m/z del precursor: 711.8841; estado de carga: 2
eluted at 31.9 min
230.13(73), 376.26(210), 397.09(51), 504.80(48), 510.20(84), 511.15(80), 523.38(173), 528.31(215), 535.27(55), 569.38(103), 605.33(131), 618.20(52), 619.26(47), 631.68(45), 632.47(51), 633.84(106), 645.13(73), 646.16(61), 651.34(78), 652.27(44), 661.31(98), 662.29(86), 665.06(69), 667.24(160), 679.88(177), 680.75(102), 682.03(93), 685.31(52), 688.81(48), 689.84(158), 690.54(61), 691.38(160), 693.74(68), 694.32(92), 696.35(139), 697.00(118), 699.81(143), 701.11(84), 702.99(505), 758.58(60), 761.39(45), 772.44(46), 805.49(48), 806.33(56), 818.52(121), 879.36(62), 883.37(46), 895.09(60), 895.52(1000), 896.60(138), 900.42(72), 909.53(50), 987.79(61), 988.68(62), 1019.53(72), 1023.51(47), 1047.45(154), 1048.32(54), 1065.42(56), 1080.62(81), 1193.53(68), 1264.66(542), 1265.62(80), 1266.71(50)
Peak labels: 376.26 y1, 523.38 y2, 651.34 y3, 895.52 y5, 1023.51 y6, 1080.62 y7, 230.13 b3, 528.31 b6, 772.44 b8, 900.42 b9, 1047.45 b10, 510.20 b6-H2O, 883.37 b9-NH3, 1019.53 a10, 702.99 precursor-H2O++, 652.27 y3 isotope, 896.60 y5 isotope, 1048.32 b10 isotope
Possible peptides:
1) GGDLGQPFQFK[+229.1629] - firm
Modifications: a TMT 6/10/11-plex tag on K11
Monoisotopic mass: 1421.7506 Da
Matched intensity: 42%
Backbone bonds with an ion: 7 of 10
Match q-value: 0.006
From protein: Nucleotide-binding protein YajQ (yajQ, P0A8E9)
Residues: 149-159
Neutral mass: 1421.754 Da
Stretches of unproven order: G1-D3, P7-F8

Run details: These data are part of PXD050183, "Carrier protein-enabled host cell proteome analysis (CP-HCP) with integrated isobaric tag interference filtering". Species of origin: Escherichia coli. Experimental condition: strain: DH5-alpha; material: cell lysate digest; medium: LB broth. The protease here was trypsin. Fragmentation was carried out by CID, with Orbitrap Fusion as the instrument. Fragments were measured at unit resolution, so match them within 0.5 m/z.